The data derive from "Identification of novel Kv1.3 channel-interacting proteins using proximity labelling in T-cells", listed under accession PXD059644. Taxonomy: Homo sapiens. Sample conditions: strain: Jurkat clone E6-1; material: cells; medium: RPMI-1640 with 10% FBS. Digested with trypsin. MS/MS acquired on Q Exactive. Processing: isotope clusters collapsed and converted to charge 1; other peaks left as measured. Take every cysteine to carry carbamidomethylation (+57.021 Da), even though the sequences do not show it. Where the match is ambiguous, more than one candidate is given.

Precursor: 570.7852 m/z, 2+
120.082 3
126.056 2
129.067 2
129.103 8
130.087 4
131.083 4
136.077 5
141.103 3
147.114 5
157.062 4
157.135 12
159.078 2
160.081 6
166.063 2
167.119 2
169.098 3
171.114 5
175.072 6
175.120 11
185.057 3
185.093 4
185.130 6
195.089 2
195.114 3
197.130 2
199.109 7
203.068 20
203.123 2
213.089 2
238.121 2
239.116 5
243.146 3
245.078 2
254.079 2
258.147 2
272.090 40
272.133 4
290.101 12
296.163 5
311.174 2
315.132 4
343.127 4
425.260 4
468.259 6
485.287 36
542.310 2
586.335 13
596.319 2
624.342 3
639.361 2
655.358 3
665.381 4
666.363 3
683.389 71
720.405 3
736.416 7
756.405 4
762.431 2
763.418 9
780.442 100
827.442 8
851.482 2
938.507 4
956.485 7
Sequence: SDSAPPTPVNR (99%)
Theoretical neutral mass: 1139.5571 Da | Mass error: -1.1 ppm | Bonds covered: 7 of 10 | Source protein: Ral GTPase-activating protein subunit beta (RALGAPB, Q86X10) | Position in protein: 357-367 | Protein's organism: Homo sapiens | Observed mass: 1139.556 Da
Peak assignments:
- 175.120: y1 +R
- 485.287: y4 +PVN
- 586.335: y5 +T
- 683.389: y6 +P
- 780.442: y7 +P
- 851.482: y8 +A
- 938.507: y9 +S
- 203.068: b2 +SD
- 290.101: b3 +S
- 468.259: y4-NH3
- 665.381: y6-H2O
- 666.363: y6-NH3
- 762.431: y7-H2O
- 763.418: y7-NH3
- 185.057: b2-H2O
- 272.090: b3-H2O
- 343.127: b4-H2O
- 175.072: a2
- 131.083: SA-CO internal
- 141.103: AP-CO internal
- 159.078: SA internal
- 167.119: PP-CO internal
- 169.098: AP internal
- 171.114: PT-CO internal
- 195.114: PP internal
- 197.130: PV internal
- 199.109: PT internal
- 296.163: PPT internal
- 311.174: PVN internal